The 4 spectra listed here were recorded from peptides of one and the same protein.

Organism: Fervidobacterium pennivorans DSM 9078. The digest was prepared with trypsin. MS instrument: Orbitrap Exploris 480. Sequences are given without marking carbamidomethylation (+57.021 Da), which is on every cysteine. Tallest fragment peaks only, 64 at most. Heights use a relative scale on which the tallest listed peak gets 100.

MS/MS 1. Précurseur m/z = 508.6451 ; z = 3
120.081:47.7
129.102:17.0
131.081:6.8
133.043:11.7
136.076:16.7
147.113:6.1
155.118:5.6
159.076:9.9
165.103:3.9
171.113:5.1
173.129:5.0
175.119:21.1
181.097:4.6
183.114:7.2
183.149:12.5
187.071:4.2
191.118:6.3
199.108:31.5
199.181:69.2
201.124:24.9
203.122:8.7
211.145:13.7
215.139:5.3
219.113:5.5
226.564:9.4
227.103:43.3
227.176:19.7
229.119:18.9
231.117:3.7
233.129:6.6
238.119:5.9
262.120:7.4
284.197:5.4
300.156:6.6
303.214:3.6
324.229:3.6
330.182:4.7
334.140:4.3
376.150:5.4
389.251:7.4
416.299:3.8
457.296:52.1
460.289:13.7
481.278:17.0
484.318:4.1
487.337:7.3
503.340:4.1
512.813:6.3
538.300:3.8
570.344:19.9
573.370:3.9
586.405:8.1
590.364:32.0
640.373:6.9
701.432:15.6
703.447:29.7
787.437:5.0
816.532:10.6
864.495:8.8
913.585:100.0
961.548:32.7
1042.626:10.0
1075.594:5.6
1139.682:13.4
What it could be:
#1 LLGTPEPLISSLKR: very strong
Annotated peaks:
int(GT-CO): 131.081
int(GT): 159.076
int(LG): 171.113
int(IS-CO): 173.129
y(1): 175.119
int(TP-H2O): 181.097
int(IS-H2O): 183.114
int(PL-CO): 183.149
int(TP): 199.108
a(2): 199.181
int(IS): 201.124
int(PL): 211.145
int(PE): 227.103
b(2): 227.176
b(3): 284.197
y(2): 303.214
int(PLI): 324.229
y(3): 416.299
y(8)^2+: 457.296
y(9)-H2O^2+: 512.813
y(10)^2+: 570.344
y(5): 590.364
y(12)-H2O^2+: 640.373
y(6): 703.447
y(7): 816.532
y(8): 913.585
y(9): 1042.626
y(10): 1139.682
Another precursor seems to contribute: KLEILNENIATLR [z=3] - y(3) 389.251, y(4) 460.289, b(4) 484.318, y(5) 573.370

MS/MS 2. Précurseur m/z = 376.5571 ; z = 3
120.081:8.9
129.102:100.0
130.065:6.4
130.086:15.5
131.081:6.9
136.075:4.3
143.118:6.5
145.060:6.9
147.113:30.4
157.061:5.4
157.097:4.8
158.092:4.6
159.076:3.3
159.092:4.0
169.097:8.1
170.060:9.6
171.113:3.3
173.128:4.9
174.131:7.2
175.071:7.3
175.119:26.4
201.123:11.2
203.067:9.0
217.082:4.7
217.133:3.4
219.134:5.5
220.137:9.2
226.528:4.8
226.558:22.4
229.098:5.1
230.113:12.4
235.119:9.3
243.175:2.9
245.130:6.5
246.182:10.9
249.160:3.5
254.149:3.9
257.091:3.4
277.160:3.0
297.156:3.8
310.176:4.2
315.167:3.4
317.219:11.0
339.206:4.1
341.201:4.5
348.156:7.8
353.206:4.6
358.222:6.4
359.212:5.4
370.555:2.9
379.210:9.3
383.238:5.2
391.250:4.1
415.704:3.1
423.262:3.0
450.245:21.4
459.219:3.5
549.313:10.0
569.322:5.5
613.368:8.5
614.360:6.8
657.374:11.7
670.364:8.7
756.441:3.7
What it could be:
#1 SGVKVPHIYK: very strong
Annotated peaks:
y(1)-H2O: 129.102
y(1)-NH3: 130.086
imm. Y: 136.075
b(2): 145.060
y(1): 147.113
y(2): 310.176
b(7)^2+: 353.206
p-H2O^3+: 370.555
y(3): 423.262
y(5): 657.374
y(6): 756.441

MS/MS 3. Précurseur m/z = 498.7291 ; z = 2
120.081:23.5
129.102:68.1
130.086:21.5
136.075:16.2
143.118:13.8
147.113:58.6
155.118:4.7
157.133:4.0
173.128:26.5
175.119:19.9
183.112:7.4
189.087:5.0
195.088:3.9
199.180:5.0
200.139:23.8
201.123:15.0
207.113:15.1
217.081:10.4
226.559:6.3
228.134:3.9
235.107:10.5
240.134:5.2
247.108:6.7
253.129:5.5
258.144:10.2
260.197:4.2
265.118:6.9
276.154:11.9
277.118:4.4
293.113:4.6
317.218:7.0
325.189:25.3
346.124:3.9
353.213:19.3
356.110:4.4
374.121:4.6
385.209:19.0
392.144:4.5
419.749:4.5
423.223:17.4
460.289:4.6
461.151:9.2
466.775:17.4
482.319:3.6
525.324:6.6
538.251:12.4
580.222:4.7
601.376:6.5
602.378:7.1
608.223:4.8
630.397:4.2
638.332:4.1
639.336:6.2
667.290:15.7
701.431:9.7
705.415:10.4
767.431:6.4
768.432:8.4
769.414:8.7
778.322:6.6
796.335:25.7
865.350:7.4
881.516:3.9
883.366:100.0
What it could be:
#1 ISEEDFEK: very strong
Annotated peaks:
imm. F: 120.081
y(1)-H2O: 129.102
y(1)-NH3: 130.086
y(1): 147.113
a(2): 173.128
b(2)-H2O: 183.112
int(SE-CO): 189.087
b(2): 201.123
int(SE): 217.081
y(2)-H2O: 258.144
y(2): 276.154
int(FE): 277.118
int(SEE): 346.124
int(EED-H2O): 356.110
int(EED): 374.121
int(EDF): 392.144
y(3): 423.223
int(SEED): 461.151
y(4): 538.251
y(5): 667.290
y(6)-H2O: 778.322
y(6): 796.335
y(7)-H2O: 865.350
y(7): 883.366

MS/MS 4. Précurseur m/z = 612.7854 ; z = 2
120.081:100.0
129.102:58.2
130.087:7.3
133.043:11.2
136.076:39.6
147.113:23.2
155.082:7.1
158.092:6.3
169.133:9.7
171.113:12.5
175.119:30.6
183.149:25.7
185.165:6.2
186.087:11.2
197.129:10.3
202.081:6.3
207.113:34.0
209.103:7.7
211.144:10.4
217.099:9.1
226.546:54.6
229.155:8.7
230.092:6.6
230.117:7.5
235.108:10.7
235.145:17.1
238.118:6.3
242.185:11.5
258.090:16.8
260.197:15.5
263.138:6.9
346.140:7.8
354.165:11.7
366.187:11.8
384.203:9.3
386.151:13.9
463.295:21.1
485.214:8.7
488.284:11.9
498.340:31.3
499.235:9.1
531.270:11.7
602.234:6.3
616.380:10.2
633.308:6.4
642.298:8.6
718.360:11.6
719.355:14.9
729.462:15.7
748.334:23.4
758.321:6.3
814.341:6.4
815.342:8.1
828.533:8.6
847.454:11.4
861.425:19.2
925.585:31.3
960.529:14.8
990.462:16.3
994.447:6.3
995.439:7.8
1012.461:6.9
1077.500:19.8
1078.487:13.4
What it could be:
#1 FSELDDEELK: very strong
Annotated peaks:
imm. F: 120.081
y(1)-H2O: 129.102
y(1)-NH3: 130.087
y(1): 147.113
a(2): 207.113
b(2)-H2O: 217.099
b(2): 235.108
y(2)-H2O: 242.185
y(2): 260.197
b(3)-H2O: 346.140
y(5): 633.308
y(6): 748.334
y(7): 861.425
y(8): 990.462
y(9): 1077.500

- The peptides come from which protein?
  Zn-dependent protease with chaperone function (Ferpe_1688, H9UE03).

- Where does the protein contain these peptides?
  ISEEDFEK (46-53), FSELDDEELK (203-212), SGVKVPHIYK (222-231), LLGTPEPLISSLKR (360-373).

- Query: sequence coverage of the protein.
  The covered part amounts to 42 of 415 residues (10%).